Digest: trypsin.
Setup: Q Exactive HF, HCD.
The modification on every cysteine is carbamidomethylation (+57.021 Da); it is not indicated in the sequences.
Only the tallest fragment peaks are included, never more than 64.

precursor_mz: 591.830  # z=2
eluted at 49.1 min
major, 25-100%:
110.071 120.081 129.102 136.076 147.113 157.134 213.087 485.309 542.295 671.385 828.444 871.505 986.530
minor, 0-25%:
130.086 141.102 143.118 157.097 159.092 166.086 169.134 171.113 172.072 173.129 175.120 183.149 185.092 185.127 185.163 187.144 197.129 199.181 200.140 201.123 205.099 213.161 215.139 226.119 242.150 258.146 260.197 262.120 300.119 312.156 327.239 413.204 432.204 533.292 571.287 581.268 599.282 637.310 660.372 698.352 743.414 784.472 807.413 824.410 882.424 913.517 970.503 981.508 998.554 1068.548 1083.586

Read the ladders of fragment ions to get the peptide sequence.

Precursor record: m/z 591.830 | charge 2+ | neutral mass 1181.645 Da.

y series | from C-terminus | start H2O + H+ (19.018):
y1 147.113: +128.095 = K
y2 260.197: +113.084 = L/I
y4 485.309: +225.112 = tentatively P + Q, order unknown
y5 671.385: +186.076 = W
y6 784.472: +113.087 = L/I
y7 871.505: +87.033 = S
y8 986.530: +115.025 = D
y9 1083.586: +97.056 = P
From the final y ion to the whole peptide (MH+): 99.07 = V

b series, N-terminal residue first, counted from a proton (1.007):
b2 197.129: +196.122 = tentatively P + V, order unknown
b3 312.156: +115.027 = D
b(n) 698.352: +386.196 = residues left unassigned

Reading, N- to C-terminus: VPDSLW<225.112>LK (unresolved stretches are given as masses). Read L as L or I.

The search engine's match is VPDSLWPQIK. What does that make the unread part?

Gap 225.112 -> PQ (225.111)
The whole peptide comes to 1181.644 Da, against 1181.645 measured.

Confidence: 99%
Annotation: y1-H2O+ 129.102, y1-NH3+ 130.086, y1+ 147.113, immonium W 159.092, a2+ 169.134, int(SL-CO) 173.129, int(PD-CO) 185.092, b2+ 197.129, int(SL) 201.123, int(PD) 213.087, int(PQ) 226.119, int(QI) 242.150, y2+ 260.197, int(PDS) 300.119, b3+ 312.156, int(PDSL) 413.204, y4+ 485.309, y9-H2O++ 533.292, y9++ 542.295, int(PDSLW) 599.282, y5+ 671.385, b6+ 698.352, y6+ 784.472, y7+ 871.505, y8+ 986.530, y9+ 1083.586